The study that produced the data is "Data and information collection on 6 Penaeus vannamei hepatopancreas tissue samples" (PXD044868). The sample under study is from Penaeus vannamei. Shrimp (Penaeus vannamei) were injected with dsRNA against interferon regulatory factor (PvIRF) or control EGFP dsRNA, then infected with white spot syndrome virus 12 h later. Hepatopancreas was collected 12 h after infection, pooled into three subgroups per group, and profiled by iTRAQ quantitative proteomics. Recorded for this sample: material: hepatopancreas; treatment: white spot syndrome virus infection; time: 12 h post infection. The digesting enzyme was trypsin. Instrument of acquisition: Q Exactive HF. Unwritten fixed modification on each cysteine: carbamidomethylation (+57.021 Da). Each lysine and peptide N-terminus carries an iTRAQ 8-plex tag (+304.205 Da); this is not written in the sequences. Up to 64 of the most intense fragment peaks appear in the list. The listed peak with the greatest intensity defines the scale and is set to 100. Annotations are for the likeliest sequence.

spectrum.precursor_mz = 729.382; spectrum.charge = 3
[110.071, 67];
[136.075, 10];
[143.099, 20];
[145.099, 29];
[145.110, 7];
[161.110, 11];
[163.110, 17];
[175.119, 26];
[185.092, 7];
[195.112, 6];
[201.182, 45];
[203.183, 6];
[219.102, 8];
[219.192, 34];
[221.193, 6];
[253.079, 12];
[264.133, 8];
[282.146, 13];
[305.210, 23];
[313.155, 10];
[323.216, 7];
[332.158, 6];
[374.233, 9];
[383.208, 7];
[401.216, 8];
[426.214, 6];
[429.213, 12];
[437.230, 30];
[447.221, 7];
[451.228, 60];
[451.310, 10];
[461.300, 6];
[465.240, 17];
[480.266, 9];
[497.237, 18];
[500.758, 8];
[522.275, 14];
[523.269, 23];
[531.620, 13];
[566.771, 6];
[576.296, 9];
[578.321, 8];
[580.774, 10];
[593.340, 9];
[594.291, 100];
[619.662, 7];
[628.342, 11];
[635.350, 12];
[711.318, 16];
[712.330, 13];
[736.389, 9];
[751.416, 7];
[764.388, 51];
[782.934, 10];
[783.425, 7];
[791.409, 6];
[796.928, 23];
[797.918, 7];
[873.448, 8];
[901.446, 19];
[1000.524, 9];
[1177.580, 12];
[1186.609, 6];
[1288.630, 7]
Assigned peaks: 313.155 -> y2+ | 497.237 -> y4+ | 594.291 -> y5+ | 1186.609 -> y7+ | 465.240 -> b1+ | 578.321 -> b2+ | 635.350 -> b3+ | 764.388 -> b4+ | 901.446 -> b5+ | 451.228 -> b5++ | 1000.524 -> b6+ | 500.758 -> b6++ | 580.774 -> b7++ | 796.928 -> b8++ | 736.389 -> a4+ | 873.448 -> a5+ | 185.092 -> PS internal | 195.112 -> PP internal | 264.133 -> PPS-H2O internal | 282.146 -> PPS internal | 332.158 -> PSF internal | 429.213 -> PPSF internal | 593.340 -> CK internal | 110.071 -> H immonium | 305.210 -> whole tag
Proposed peptides:
#1 CLGEHVCKPPSFF	almost certain
Molecular formula: C85[13C]14H152N24[15N]2O25S2
Calculated mass: 2185.1274 Da
Bond coverage: 10 of 12
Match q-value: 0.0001
Observed mass: 2185.124 Da
Peptide ends: one end was not made by the enzyme
Residues the ladder does not order: P10-S11